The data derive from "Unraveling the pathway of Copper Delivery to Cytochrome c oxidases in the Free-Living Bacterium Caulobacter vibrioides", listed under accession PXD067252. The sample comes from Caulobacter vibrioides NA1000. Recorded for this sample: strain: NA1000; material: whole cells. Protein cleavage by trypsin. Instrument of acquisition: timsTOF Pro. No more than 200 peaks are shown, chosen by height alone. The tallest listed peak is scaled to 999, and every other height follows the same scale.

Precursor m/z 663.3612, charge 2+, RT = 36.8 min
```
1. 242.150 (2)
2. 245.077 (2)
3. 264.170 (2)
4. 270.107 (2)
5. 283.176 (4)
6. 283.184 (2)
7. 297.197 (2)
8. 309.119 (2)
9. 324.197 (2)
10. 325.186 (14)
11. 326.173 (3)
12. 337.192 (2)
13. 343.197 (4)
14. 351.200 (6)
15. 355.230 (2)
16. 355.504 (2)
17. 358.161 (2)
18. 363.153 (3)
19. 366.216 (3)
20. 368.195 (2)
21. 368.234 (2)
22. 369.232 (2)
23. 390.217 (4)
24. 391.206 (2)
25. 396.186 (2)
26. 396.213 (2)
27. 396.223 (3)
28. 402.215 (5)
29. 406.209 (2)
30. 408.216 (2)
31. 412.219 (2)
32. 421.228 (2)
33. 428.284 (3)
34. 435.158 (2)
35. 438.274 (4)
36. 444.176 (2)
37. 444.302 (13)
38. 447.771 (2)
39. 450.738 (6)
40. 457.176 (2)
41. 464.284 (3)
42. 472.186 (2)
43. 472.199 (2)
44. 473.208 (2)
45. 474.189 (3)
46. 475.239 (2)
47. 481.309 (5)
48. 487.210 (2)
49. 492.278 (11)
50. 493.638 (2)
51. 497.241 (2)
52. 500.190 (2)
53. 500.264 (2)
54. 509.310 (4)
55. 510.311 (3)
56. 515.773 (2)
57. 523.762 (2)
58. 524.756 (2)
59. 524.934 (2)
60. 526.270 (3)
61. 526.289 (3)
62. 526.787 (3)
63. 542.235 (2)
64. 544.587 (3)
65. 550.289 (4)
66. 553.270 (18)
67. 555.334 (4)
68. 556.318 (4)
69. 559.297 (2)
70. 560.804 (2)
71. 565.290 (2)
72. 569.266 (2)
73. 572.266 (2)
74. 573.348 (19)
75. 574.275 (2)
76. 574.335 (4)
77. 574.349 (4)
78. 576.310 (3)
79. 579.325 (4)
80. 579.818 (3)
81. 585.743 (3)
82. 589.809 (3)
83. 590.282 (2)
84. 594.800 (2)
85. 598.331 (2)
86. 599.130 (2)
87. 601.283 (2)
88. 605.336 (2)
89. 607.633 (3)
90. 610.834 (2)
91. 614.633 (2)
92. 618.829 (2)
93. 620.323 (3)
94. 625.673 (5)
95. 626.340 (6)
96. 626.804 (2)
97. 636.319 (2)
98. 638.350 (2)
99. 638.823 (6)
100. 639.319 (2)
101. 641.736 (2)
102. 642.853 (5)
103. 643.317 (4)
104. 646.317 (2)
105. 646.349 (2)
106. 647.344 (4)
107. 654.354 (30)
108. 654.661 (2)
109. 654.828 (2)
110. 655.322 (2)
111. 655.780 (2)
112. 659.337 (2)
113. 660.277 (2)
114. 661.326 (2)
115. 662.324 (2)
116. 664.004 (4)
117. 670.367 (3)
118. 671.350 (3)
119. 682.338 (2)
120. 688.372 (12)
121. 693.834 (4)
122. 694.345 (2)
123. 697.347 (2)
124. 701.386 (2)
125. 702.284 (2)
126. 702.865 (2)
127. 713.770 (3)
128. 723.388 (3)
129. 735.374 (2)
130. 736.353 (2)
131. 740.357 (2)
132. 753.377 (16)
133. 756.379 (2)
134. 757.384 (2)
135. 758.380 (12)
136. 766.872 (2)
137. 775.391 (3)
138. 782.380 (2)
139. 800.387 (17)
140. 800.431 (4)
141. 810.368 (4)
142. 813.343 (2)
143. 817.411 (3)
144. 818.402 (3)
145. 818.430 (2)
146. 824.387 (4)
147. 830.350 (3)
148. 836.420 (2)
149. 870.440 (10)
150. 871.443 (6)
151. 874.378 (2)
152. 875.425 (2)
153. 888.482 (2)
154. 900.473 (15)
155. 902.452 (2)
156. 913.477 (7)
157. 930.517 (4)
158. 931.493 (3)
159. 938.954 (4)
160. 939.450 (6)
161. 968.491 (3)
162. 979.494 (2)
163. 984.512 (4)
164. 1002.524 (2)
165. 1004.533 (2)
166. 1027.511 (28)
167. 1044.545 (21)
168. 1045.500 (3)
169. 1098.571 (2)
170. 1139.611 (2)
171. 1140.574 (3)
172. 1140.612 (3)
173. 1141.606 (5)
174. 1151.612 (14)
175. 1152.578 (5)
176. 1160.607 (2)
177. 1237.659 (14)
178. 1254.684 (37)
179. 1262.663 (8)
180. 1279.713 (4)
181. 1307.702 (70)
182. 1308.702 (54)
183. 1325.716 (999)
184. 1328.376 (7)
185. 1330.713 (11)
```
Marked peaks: 444.30 y3; 573.35 y4; 688.37 y5; 817.41 y6; 930.52 y7; 1044.55 y8; 579.33 y9++; 1254.68 y10; 396.22 b4; 509.31 b5; 638.35 b6; 753.38 b7; 1151.61 b10; 576.31 b10++; 555.33 y4-H2O; 556.32 y4-NH3; 670.37 y5-H2O; 671.35 y5-NH3; 800.39 y6-NH3; 913.48 y7-NH3; 1027.51 y8-NH3; 1139.61 y9-H2O; 1140.61 y9-NH3; 1237.66 y10-NH3; 618.83 y10-H2O++; 264.17 b3-H2O; 492.28 b5-NH3; 735.37 b7-H2O; 736.35 b7-NH3; 654.35 precursor-H2O++; 1325.72 precursor; 574.35 y4 M+1
Candidate: APINIEDELRR
Reliability: 99%
Calculated monoisotopic mass: 1324.7099 Da | Precursor mass error: -1.6 ppm | Matched intensity: 68% | Cleavages seen: 9 of 10 | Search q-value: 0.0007 | Protein: DNA gyrase subunit A (gyrA, A0A0H3C8L4) | Residues: 18-28 | Species: Caulobacter vibrioides | Observed mass: 1324.708 Da | Residues the ladder does not order: L9-R10